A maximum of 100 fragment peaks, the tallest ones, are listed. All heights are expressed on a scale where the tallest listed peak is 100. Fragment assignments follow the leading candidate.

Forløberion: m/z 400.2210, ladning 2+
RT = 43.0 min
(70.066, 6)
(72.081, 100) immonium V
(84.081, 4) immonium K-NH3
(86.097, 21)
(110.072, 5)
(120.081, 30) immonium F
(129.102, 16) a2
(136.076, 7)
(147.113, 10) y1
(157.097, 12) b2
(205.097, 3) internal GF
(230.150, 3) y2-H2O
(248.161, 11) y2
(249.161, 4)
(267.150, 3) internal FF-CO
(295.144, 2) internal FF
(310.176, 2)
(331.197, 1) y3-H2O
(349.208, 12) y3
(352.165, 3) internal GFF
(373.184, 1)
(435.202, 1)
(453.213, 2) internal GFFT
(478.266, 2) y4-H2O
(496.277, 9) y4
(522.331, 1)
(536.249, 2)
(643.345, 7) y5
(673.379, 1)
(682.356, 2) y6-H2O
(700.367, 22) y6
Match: VGFFTTK (0.99)
Theoretical neutral mass: 798.4276 Da
Precursor error: -0.2 ppm
Matched intensity: 83%
Bonds covered: 6 of 6
Protein: Histone-lysine N-methyltransferase SETD2 (Setd2, E9Q5F9)
Protein positions: 1622-1628
Taxon: Mus musculus
Precursor neutral mass: 798.427 Da
Stretches of unproven order: none

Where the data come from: Sample source (organism): Mus musculus. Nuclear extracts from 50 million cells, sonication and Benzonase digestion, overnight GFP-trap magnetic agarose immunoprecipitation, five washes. The digesting enzyme was trypsin. Run on Q Exactive HF-X, fragmented with HCD.